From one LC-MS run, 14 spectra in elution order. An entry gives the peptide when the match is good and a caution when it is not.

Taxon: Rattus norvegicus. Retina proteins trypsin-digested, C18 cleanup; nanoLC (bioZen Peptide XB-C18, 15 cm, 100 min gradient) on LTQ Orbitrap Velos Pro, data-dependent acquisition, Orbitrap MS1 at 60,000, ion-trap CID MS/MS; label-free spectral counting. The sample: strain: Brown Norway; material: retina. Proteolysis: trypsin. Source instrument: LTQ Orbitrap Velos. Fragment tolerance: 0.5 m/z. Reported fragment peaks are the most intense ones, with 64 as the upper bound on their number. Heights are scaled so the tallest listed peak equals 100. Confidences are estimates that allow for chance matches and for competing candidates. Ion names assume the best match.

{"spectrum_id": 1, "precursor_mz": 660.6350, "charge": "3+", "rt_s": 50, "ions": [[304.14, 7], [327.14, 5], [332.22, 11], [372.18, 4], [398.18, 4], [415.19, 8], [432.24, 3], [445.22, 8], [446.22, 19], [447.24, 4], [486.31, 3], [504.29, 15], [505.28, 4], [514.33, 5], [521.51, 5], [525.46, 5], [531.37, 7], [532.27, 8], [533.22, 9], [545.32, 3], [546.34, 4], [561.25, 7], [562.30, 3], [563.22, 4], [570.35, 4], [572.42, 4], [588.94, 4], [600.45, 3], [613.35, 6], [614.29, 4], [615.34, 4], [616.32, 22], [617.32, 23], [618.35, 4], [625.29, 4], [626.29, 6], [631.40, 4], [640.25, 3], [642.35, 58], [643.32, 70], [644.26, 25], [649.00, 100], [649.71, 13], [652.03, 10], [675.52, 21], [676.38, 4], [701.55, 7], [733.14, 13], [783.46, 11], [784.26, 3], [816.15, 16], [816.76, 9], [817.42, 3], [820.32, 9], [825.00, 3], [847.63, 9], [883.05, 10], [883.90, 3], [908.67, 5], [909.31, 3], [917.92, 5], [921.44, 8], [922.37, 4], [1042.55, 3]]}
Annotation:
* 332.22 = y3 +GQK
* 561.25 = y5 +ND
* 820.32 = y8 +SGD
* 921.44 = y9 +T
* 675.52 = y13++
* 783.46 = y15++ +TN(deam)
* 847.63 = y17++ +GA
* 883.05 = y18++ +A
* 415.19 = b5
* 631.40 = b7 +TN(deam)
* 825.00 = b17++
* 327.14 = b4-NH3
* 398.18 = b5-NH3
* 733.14 = y14++ or y7
* 562.30 = y5 isotope
* 922.37 = y9 isotope
Sequence: QSAGATN(deam)GKDKTSGDNDGQK
Certainty: high, 98%
Alternatives: none
PTMs: deamidation on N7

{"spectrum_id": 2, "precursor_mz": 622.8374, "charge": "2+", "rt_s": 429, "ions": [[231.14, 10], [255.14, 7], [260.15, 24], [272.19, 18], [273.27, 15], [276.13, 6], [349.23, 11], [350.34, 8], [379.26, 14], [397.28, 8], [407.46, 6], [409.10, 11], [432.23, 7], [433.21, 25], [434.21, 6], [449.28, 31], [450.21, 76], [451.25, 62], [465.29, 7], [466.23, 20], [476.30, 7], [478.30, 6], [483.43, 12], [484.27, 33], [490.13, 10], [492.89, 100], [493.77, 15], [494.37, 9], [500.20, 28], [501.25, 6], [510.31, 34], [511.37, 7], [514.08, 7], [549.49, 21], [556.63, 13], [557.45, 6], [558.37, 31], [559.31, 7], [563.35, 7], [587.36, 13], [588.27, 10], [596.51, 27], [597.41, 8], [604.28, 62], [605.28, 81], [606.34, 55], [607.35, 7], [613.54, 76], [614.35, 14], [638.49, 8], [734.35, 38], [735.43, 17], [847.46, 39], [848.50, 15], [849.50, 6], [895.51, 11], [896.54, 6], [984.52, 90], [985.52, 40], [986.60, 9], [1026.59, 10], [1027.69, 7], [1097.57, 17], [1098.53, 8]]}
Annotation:
* 349.23 = y3 +MAK
* 478.30 = y4 +E
* 606.34 = y5 +Q
* 734.35 = y6 +K
* 847.46 = y7 +I
* 984.52 = y8 +H
* 492.89 = y8++
* 260.15 = b2 +MK
* 397.28 = b3 +H
* 510.31 = b4 +I
* 638.49 = b5 +K
* 895.51 = b7 +QE
* 1026.59 = b8 +M
* 1097.57 = b9 +A
* 549.49 = b9++
* 379.26 = b3-H2O
* 613.54 = p-H2O++
* 511.37 = b4 isotope
* 607.35 = y5 isotope
* 735.43 = y6 isotope
* 848.50 = y7 isotope
* 896.54 = b7 isotope
* 985.52 = y8 isotope
* 1027.69 = b8 isotope
* 1098.53 = b9 isotope
Sequence: MKHIKQEMAK with an M+1 precursor
Certainty: high, 99%
Alternatives: none
PTMs: none

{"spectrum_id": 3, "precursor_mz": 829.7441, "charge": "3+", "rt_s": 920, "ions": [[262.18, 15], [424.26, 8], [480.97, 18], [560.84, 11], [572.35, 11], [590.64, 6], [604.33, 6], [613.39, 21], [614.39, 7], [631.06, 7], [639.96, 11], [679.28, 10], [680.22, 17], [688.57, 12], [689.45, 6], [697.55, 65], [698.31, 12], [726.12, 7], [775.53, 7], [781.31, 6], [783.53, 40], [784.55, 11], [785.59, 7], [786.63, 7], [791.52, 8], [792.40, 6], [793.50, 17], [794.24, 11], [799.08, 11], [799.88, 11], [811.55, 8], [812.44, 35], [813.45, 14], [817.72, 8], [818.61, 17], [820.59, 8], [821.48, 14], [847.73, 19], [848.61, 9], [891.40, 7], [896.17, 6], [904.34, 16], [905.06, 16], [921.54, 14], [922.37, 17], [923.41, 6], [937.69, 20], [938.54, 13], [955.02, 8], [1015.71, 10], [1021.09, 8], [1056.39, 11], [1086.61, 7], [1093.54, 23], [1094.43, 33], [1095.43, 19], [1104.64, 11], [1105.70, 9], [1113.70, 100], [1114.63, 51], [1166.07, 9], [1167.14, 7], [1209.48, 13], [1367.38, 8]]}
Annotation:
* 262.18 = y2 +SR
* 680.22 = y6
* 793.50 = y7 +I
* 922.37 = y8 +E
* 1094.43 = y10 +GD
* 1209.48 = y11 +D
* 937.69 = y17++
* 1166.07 = y21++
* 613.39 = b5
* 424.26 = b7++ +PH
* 480.97 = b8++ +L
* 560.84 = b9++ +C(cam)
* 604.33 = b10++ +S
* 639.96 = b11++ +A
* 697.55 = b12++ +D
* 726.12 = b13++ +G
* 783.53 = b14++ +D
* 955.02 = b17++ +EIT
* 1056.39 = b19++ +MA
* 1113.70 = b20++ +N(deam)
* 688.57 = b12-H2O++
* 1104.64 = b20-H2O++
* 904.34 = b16++ or y8-H2O
* 614.39 = b5 isotope
* 923.41 = y8 isotope
* 1095.43 = y10 isotope
Sequence: RKVTKPHLC(cam)SADGDEITMAN(deam)SR
Certainty: fairly high, 95%
Alternatives: none
PTMs: carbamidomethylation on C9 and deamidation on N20

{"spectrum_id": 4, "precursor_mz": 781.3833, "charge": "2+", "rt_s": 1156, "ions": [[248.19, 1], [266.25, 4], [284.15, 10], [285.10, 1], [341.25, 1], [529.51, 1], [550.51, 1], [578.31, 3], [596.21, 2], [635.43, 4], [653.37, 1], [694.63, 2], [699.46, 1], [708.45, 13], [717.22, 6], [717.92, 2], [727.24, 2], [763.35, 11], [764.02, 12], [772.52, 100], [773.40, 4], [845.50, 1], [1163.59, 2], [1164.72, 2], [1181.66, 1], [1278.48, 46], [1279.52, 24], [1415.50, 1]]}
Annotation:
* 284.15 = y2 +HK
* 717.22 = y6
* 635.43 = b5
* 845.50 = b7 +PI
* 1163.59 = b10 +C(cam)SA
* 1278.48 = b11 +N(deam)
* 708.45 = b12++ +H
* 266.25 = y2-H2O
* 772.52 = p-H2O++
* 1164.72 = b10 isotope
* 1279.52 = b11 isotope
Sequence: LMSFRPIC(cam)SAN(deam)HK
Certainty: medium, 80%
Alternatives: none

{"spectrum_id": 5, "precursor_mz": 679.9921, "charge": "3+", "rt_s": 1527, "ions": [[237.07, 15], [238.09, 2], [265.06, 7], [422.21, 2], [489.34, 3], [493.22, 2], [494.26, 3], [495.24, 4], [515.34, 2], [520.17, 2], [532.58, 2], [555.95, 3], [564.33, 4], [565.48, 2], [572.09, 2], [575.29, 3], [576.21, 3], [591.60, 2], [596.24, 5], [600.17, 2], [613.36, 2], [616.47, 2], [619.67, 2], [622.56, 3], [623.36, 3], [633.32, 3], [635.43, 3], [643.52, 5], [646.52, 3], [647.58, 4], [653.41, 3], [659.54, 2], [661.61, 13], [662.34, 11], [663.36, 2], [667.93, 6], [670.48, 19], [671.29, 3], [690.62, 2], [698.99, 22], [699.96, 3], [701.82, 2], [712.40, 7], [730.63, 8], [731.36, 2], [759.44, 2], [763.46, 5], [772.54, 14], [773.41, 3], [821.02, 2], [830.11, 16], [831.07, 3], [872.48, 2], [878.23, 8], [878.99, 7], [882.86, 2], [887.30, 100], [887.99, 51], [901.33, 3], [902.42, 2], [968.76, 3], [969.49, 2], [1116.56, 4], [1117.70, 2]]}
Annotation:
* 616.47 = y5
* 555.95 = y10++
* 670.48 = y12++ +TQ
* 698.99 = y13++ +G
* 772.54 = y14++ +F
* 830.11 = y15++ +D
* 887.30 = y16++ +N(deam)
* 265.06 = b2 +TY
* 495.24 = b4 +N(deam)D
* 661.61 = y12-H2O++
* 237.07 = a2
Sequence: TYN(deam)DFGTQAHTGQLQSIR
Certainty: low, 60%
Alternatives: TYNDFGTQ(deam)AHTGQLQSIR - very low, 30%

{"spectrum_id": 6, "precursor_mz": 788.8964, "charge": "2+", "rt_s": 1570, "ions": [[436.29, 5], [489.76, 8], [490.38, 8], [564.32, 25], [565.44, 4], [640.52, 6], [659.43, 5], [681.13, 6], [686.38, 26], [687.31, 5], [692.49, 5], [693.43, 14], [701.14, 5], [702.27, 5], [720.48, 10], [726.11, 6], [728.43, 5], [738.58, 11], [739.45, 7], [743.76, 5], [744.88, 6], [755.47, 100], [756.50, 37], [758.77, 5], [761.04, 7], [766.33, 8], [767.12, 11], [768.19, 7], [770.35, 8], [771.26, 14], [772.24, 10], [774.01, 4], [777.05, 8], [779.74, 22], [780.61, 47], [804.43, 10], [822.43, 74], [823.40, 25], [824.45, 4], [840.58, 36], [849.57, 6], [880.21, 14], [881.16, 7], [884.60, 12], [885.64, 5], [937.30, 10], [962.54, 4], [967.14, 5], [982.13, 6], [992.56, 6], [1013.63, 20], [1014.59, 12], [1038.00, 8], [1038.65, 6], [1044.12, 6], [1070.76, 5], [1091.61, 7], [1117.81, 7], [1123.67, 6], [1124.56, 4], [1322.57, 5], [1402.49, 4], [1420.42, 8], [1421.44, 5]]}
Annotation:
* 564.32 = y5
* 693.43 = y6 +E
* 822.43 = y7 +E
* 937.30 = y8 +D
* 1123.67 = y9 +W
* 640.52 = b5
* 755.47 = b6 +D
* 884.60 = b7 +E
* 1013.63 = b8 +E
* 1070.76 = b9 +G
* 490.38 = y4-NH3
* 804.43 = y7-H2O
* 436.29 = b4-H2O
* 738.58 = b6-NH3
* 779.74 = p-H2O++
* 565.44 = y5 isotope
* 756.50 = b6 isotope
* 823.40 = y7 isotope
* 885.64 = b7 isotope
* 1014.59 = b8 isotope
* 1124.56 = y9 isotope
Sequence: RVVVWDEEGFQGR
Certainty: high, 99%
Alternatives: none
PTMs: none

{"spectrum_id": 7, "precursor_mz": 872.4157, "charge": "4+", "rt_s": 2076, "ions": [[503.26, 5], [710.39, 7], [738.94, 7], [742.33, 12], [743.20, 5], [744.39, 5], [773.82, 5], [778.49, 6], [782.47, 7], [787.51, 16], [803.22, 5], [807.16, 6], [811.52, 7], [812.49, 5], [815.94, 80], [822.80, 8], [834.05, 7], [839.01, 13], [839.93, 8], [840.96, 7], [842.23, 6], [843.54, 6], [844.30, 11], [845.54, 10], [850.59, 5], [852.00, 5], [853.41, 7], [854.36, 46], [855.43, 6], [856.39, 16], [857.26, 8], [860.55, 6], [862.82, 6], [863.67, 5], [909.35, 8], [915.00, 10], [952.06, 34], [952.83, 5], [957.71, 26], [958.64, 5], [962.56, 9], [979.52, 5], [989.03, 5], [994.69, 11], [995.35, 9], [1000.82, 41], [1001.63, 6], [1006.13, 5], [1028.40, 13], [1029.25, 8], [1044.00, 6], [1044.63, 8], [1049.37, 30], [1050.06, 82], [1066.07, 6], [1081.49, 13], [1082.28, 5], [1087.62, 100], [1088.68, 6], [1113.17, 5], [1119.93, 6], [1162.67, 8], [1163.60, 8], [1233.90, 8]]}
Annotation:
* 839.01 = y15++
* 742.33 = y20+++
* 915.00 = y24+++
* 957.71 = y25+++ +Q
* 1000.82 = y26+++ +E
* 1087.62 = y28+++ +IF
* 744.39 = b6
* 856.39 = b7-NH3
* 1162.67 = y10 or b20++
* 857.26 = b7-NH3 isotope
Sequence: IIIFEQENFQGHSHELSGPC(cam)PNLKETGM(ox)EK with an M+1 precursor
Certainty: low, 45%
Alternatives: IIIFEQEN(deam)FQGHSHELSGPC(cam)PNLKETGM(ox)EK - very low, 15%; IIIFEQENFQ(deam)GHSHELSGPC(cam)PNLKETGM(ox)EK - very low, 10%; IIIFEQENFQGHSHELSGPC(cam)PN(deam)LKETGM(ox)EK - very low, 5%

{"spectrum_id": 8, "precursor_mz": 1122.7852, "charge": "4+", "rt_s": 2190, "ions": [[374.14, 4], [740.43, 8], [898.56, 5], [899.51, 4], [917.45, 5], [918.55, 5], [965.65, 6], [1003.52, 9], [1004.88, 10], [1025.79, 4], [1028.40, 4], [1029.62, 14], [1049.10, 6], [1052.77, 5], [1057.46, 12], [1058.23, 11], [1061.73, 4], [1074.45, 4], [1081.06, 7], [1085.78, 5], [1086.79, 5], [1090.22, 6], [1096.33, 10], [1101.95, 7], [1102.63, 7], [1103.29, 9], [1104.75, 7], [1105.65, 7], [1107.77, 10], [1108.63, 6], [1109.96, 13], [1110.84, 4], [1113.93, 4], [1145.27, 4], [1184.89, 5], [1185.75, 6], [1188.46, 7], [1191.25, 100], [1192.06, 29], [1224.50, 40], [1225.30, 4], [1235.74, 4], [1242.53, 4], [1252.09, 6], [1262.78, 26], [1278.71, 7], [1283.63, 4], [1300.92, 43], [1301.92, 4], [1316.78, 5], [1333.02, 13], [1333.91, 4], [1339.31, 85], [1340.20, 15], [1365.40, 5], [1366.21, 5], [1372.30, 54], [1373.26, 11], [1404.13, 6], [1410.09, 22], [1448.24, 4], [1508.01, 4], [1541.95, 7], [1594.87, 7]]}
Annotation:
* 1003.52 = y8
* 1102.63 = y9 +V
* 1145.27 = y20++
* 1191.25 = y31+++
* 1300.92 = y34+++ +DDV
* 1339.31 = y35+++ +D
* 1372.30 = y36+++ +V
* 374.14 = b3 +MEI
* 917.45 = b8
* 1333.02 = b35+++ or y35-H2O+++
* 1410.09 = y37+++ or y24-H2O++
Sequence: MEIVDDDVPSFHAHGYQEKVSSVRVQSGTWVGYQYPGYR with an M+1 precursor
Certainty: fairly high, 85%
Alternatives: none
PTMs: none

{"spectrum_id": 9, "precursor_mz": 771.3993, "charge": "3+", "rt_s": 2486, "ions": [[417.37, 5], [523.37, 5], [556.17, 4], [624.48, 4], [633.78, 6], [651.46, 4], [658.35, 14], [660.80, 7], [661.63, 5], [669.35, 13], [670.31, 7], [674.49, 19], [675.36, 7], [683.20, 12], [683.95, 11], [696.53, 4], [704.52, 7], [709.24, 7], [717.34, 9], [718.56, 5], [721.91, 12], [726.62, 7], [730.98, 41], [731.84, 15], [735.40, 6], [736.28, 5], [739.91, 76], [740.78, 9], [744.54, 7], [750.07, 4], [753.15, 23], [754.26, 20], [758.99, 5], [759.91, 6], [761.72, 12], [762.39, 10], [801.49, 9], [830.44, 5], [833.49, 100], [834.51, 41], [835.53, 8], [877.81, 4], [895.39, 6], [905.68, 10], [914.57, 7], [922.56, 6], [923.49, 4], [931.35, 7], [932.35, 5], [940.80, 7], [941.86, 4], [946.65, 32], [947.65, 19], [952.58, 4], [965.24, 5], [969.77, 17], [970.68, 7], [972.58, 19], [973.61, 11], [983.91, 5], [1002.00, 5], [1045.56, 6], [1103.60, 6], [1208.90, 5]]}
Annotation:
* 833.49 = y7
* 946.65 = y8 +L
* 624.48 = y11++ +SDV
* 905.68 = y16++
* 969.77 = y18++ +GA
* 830.44 = b9
* 633.78 = b13++
* 683.20 = b14++ +V
* 739.91 = b15++ +L
* 730.98 = b15-H2O++
* 674.49 = b8 or b14-H2O++
* 834.51 = y7 isotope
* 947.65 = y8 isotope
Sequence: ASNTGAGDRFSSDVLPTLLVYK with an M+1 precursor
Certainty: low, 55%
Alternatives: ASN(deam)TGAGDRFSSDVLPTLLVYK - very low, 25%

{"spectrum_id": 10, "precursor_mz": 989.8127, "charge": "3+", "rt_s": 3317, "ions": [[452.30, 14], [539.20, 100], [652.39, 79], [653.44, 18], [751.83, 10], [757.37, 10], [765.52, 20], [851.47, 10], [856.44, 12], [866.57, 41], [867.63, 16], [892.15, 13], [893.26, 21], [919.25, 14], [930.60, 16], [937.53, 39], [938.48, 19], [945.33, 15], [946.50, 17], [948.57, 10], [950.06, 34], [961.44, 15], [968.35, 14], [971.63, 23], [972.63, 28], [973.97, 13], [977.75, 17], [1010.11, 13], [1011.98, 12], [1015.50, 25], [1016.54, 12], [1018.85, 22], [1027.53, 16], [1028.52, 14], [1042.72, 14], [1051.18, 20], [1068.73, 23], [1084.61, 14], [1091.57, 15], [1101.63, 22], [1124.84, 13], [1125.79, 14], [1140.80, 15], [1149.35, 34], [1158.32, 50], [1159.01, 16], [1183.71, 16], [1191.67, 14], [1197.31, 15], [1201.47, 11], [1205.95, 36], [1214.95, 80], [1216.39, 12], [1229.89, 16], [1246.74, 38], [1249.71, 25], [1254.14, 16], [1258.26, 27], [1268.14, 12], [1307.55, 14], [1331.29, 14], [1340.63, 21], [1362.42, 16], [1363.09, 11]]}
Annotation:
* 452.30 = y3 +YNR
* 539.20 = y4 +S
* 652.39 = y5 +L
* 765.52 = y6 +L
* 866.57 = y7 +T
* 937.53 = y8 +A
* 1068.73 = y9 +M
* 1183.71 = y10 +D
* 757.37 = y13++ +SNE
* 1340.63 = b11
* 950.06 = b16++
* 1015.50 = b17++ +M
* 1051.18 = b18++ +A
* 1101.63 = b19++ +T
* 1158.32 = b20++ +L
* 1214.95 = b21++ +L
* 1258.26 = b22++ +S
* 1149.35 = b20-H2O++
* 653.44 = y5 isotope
* 867.63 = y7 isotope
* 938.48 = y8 isotope
Sequence: IAENFKVFDFELSNEDMATLLSYNR with an M+1 precursor
Certainty: fairly high, 90%
Alternatives: none
PTMs: none

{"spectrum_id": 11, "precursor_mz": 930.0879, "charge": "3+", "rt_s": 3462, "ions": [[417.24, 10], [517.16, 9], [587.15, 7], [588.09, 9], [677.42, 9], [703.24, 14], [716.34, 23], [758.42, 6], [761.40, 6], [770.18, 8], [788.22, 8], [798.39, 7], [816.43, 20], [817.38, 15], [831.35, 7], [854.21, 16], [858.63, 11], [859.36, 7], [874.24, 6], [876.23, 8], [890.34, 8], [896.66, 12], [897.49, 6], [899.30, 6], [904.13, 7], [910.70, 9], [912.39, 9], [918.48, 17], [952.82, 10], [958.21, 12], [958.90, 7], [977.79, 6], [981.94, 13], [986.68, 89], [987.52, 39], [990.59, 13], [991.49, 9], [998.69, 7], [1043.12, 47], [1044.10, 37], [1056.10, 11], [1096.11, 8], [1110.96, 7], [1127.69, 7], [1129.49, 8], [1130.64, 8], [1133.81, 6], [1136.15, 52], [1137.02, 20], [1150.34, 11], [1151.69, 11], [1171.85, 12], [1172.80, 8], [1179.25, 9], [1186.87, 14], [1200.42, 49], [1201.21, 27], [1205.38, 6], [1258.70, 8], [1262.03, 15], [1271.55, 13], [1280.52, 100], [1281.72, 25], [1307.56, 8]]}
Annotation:
* 417.24 = y3 +LER
* 677.42 = y5 +FI
* 1151.69 = y9
* 986.68 = y16++
* 1043.12 = y17++ +I
* 1136.15 = y18++ +W
* 1200.42 = y20++ +GA
* 1280.52 = y21++ +C(cam)
* 854.21 = y21+++
* 517.16 = b5
* 703.24 = b6 +W
* 816.43 = b7 +I
* 899.30 = b15++
* 1186.87 = b20++
* 1307.56 = b22++ +LE
* 1127.69 = y18-H2O++
* 798.39 = b7-H2O
* 890.34 = b15-H2O++
Sequence: VEC(cam)GAWIGYEHTSFC(cam)GQQ(deam)FILER
Certainty: low, 45%
Alternatives: VEC(cam)GAWIGYEHTSFC(cam)GQ(deam)QFILER - low, 45%

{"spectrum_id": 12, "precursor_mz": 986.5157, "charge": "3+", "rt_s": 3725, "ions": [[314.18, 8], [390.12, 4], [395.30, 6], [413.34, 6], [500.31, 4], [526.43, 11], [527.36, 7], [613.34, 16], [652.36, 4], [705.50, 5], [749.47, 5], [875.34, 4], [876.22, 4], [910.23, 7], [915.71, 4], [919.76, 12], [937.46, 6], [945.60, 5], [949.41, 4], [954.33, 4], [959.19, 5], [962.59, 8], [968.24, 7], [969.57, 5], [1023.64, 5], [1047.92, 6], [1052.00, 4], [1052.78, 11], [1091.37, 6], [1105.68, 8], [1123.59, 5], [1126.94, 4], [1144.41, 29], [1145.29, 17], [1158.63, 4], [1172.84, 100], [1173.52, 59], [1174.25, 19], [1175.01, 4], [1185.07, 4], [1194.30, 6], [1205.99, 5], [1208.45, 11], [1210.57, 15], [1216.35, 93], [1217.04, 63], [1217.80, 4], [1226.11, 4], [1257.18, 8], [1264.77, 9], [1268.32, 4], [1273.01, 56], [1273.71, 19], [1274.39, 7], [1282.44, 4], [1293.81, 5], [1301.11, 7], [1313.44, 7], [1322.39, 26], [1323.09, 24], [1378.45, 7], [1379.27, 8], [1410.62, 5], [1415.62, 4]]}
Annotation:
* 1144.41 = y19++
* 1172.84 = y20++ +G
* 1216.35 = y21++ +S
* 1273.01 = y22++ +L
* 1322.39 = y23++ +V
* 919.76 = y24+++ +I
* 314.18 = b3 +SLI
* 413.34 = b4 +V
* 526.43 = b5 +L
* 613.34 = b6 +S
* 1052.78 = b10
* 1123.59 = b11 +A
* 1023.64 = b19++
* 395.30 = b4-H2O
* 652.36 = b7-H2O
* 749.47 = b8-H2O
* 1105.68 = b11-H2O
Sequence: SLIVLSGPWVAFEQSAFRGEM(ox)FVLEK with an M+1 precursor
Certainty: fairly high, 90%
Alternatives: none
PTMs: oxidation on M21

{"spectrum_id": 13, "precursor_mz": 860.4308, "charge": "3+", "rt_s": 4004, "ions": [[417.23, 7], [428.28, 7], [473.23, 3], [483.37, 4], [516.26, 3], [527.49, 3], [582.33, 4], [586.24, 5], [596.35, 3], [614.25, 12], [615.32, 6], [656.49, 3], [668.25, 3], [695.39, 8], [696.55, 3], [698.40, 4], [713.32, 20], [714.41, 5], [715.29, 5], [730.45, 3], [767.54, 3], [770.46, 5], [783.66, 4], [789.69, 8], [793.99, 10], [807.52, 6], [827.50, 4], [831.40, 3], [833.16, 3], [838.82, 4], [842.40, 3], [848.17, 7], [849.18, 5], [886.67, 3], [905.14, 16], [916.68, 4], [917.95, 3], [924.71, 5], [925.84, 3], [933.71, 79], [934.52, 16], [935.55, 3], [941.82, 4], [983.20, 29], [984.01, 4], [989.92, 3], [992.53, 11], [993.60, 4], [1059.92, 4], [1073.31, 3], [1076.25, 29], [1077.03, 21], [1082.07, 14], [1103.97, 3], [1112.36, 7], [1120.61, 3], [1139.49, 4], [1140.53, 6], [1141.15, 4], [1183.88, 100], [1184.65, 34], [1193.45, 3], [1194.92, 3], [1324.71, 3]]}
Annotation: -
Sequence: none found

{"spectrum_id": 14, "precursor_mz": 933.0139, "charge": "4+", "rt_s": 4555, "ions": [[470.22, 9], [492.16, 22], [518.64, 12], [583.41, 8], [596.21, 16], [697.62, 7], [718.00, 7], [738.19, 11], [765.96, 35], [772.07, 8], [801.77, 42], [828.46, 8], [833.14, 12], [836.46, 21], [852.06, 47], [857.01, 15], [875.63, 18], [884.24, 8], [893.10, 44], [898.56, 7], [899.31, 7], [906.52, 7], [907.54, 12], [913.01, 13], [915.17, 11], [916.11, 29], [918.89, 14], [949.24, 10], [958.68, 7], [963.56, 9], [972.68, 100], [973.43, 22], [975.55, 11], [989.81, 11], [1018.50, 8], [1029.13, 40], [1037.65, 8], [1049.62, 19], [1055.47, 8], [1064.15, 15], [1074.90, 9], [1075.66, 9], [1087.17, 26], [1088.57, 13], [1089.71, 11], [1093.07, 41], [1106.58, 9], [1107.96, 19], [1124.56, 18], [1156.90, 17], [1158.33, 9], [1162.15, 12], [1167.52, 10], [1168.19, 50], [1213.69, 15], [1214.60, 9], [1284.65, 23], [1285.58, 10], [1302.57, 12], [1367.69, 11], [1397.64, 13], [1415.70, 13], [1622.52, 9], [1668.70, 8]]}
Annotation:
* 907.54 = y8
* 801.77 = y15++
* 852.06 = y16++ +T
* 916.11 = y17++ +Q
* 972.68 = y18++ +I
* 1029.13 = y19++ +I
* 1093.07 = y20++ +Q
* 772.07 = y21+++ +Q
* 1213.69 = y22++ +L
* 918.89 = y25+++ +ITI
* 1049.62 = y28+++ +QTY
* 1087.17 = y29+++ +I
* 470.22 = b4
* 583.41 = b5 +I
* 975.55 = b8 +QTY
* 1088.57 = b9 +I
* 1302.57 = b11 +TI
* 893.10 = b15++
* 1064.15 = b18++ +IQT
* 963.56 = y18-H2O++
* 958.68 = b8-NH3
* 1284.65 = b11-H2O
* 765.96 = y14++ or y21-H2O+++
* 1415.70 = b12 or y13-H2O
* 1089.71 = b9 isotope
* 1285.58 = b11-H2O isotope
Sequence: NLLEIQTYITILQQIIQTAPQVSLVTGGMREEK with an M+1 precursor
Certainty: fairly high, 90%
Alternatives: none
PTMs: none